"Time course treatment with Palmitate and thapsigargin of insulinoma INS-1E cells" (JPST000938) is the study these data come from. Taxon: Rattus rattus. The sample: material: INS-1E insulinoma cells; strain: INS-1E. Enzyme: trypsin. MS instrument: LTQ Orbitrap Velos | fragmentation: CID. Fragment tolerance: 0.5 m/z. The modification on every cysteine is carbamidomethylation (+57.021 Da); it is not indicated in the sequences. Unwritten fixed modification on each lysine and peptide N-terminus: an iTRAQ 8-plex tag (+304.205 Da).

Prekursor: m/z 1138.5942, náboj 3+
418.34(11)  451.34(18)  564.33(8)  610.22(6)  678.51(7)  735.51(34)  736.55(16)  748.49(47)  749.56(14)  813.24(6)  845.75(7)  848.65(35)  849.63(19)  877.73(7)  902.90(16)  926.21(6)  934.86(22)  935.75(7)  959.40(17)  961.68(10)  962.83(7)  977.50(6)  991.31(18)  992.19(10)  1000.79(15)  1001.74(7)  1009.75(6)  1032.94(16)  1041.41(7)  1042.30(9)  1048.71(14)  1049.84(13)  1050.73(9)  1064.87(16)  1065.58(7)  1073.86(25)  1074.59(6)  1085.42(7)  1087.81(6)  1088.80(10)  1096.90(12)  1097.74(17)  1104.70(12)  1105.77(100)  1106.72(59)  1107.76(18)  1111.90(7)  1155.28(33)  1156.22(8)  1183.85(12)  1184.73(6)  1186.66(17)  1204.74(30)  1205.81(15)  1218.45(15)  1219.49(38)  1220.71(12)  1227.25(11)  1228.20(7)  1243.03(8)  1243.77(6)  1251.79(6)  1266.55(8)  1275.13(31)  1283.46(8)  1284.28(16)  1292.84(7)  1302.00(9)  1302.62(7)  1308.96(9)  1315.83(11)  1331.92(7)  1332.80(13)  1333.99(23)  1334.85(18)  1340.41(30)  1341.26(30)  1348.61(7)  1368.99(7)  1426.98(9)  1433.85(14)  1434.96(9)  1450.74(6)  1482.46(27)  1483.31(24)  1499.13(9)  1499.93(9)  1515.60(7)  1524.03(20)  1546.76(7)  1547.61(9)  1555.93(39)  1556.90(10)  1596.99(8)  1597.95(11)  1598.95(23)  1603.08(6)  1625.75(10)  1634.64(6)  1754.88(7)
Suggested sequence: ITNDAREDEM[Oxidation]EENLTQVGSILGNLK
Est. probability: 99%
Modifications: oxidation on M10
Calculated mass: 3412.7605 Da
Precursor mass error: +0.1 ppm
Intensity explained: 48%
Bonds covered: 17 of 24
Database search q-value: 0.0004
Neutral mass: 3412.761 Da
Matched peaks:
418.34: b1
451.34: y1
564.33: y2
678.51: y3
735.51: y4
736.55: y4 13C
748.49: b4
749.56: b4 13C
848.65: y5
849.63: y5 13C
877.73: b12^2
934.86: b13^2
961.68: y6
962.83: y6 13C
991.31: b14^2
1048.71: y7
1087.81: y8-18
1104.70: b7
1105.77: y8
1106.72: y8 13C
1155.28: b17^2
1183.85: b18^2
1204.74: y9
1205.81: y9 13C
1227.25: b19^2
1315.83: y10-17
1332.80: y10
1333.99: y21^2
1340.41: b21^2
1348.61: b9
1368.99: b22^2
1433.85: y11
1434.96: y11 13C
1482.46: b24^2
1499.13: y24^2